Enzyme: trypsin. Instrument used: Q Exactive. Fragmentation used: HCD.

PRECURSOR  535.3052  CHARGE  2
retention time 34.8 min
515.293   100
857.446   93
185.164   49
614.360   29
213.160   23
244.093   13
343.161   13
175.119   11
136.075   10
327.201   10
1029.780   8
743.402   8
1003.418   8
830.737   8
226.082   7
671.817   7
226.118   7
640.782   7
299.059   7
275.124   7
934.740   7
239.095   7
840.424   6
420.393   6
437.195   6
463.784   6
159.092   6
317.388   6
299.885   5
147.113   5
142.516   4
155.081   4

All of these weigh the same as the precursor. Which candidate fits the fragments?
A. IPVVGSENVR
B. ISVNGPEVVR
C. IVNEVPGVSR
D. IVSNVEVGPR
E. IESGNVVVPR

Result: C, IVNEVPGVSR.

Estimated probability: 99%
Marked peaks:
175.119	y1
515.293	y5
614.360	y6
743.402	y7
857.446	y8
213.160	b2
327.201	b3
840.424	y8-NH3
185.164	a2
155.081	internal PG
226.082	internal NE-H2O
244.093	internal NE
343.161	internal VNE